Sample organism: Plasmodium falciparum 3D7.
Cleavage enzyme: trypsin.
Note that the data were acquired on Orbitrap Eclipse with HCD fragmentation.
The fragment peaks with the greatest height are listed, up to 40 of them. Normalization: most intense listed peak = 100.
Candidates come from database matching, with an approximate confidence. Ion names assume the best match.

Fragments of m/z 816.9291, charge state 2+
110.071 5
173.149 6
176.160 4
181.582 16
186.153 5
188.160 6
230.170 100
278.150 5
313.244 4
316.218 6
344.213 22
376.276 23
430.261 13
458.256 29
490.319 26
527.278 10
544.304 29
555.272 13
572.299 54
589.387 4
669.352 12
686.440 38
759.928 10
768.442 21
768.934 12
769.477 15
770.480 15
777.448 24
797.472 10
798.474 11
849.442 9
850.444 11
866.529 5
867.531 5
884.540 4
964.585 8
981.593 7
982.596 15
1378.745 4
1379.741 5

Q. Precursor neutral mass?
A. 1631.844 Da; that is (m/z − 1.00728) times 2.

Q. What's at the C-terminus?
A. K (lysine).

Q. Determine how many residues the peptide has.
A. The peptide has 10 residues.

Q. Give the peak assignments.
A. 376.276: y1 +K[+229.1629], 490.319: y2 +N, 589.387: y3 +V, 686.440: y4 +P, 344.213: b1 +[+229.1629]-N, 458.256: b2 +N, 572.299: b3 +N, 669.352: b4 +P, 769.477: y5-H3PO4, 866.529: y6-H3PO4, 555.272: b3-NH3, 849.442: b6-H3PO4, 316.218: a1, 430.261: a2, 544.304: a3, 230.170: intact tag

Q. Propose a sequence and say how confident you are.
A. [+229.1629]-NNNPPT[+79.9663]PVNK[+229.1629] (confident, 99%)

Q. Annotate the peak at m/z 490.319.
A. The peak at m/z 490.319 is the ion y2, which here means the last 2 residues (NK), charge 1+.

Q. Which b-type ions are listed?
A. b1, b2, b3 and b4.

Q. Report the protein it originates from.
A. Uncharacterized protein (PF3D7_0821400, Q8IB48), residues 37 to 46.